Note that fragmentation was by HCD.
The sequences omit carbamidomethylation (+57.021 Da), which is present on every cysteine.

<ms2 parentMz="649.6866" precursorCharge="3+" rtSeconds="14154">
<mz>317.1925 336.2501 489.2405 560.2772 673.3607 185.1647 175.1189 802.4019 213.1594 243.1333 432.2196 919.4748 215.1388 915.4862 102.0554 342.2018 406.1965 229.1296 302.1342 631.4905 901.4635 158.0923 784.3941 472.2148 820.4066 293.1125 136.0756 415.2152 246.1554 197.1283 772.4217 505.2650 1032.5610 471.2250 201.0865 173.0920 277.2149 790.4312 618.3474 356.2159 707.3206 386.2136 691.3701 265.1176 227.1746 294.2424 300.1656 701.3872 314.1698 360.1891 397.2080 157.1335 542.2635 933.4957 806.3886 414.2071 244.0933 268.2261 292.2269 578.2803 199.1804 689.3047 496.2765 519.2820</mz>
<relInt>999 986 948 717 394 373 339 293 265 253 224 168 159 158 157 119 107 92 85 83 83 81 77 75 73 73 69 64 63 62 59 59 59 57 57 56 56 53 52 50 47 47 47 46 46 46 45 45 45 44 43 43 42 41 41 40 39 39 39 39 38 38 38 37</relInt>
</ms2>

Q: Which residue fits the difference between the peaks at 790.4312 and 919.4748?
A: The match is glutamate (E): gap 129.0436, residue mass 129.0426.

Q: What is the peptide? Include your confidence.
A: VLEYLTAEILELAGN[Deamidated]AAR (confidence 99%)

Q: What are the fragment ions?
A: y(1) = 175.1189, y(2) = 246.1554, y(3) = 317.1925, y(4) = 432.2196, y(5) = 489.2405, y(6) = 560.2772, y(7) = 673.3607, y(8) = 802.4019, y(9) = 915.4862, b(2) = 213.1594, b(3) = 342.2018, b(4) = 505.2650, b(5) = 618.3474, b(7) = 790.4312, b(8) = 919.4748, b(9) = 1032.5610, y(1)-NH3 = 158.0923, y(2)-NH3 = 229.1296, y(3)-NH3 = 300.1656, y(4)-H2O = 414.2071, y(5)-NH3 = 472.2148, y(8)-H2O = 784.3941, b(6)-H2O = 701.3872, b(7)-H2O = 772.4217, b(8)-H2O = 901.4635, a(2) = 185.1647, internal TA = 173.0920, internal LT-H2O = 197.1283, internal IL-CO = 199.1804, internal AE = 201.0865, internal LT = 215.1388, internal IL = 227.1746, internal LE = 243.1333, internal AGN[Deamidated] = 244.0933, internal EY-CO = 265.1176, internal EY = 293.1125, internal TAE = 302.1342, internal AEI = 314.1698, internal EIL = 356.2159, internal LEY = 406.1965, internal LTAE = 415.2152, internal LEYL = 519.2820, E immonium = 102.0554, Y immonium = 136.0756

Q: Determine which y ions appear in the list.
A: y1, y2, y3, y4, y5, y6, y7, y8 and y9.

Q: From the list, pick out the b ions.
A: b2, b3, b4, b5, b7, b8 and b9.

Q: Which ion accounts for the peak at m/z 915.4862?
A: Ion y(9) is the peak at m/z 915.4862: the last 9 residues (LELAGNAAR), charge 1+.

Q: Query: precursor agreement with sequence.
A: Expected m/z 649.6860; deviation +1.0 ppm.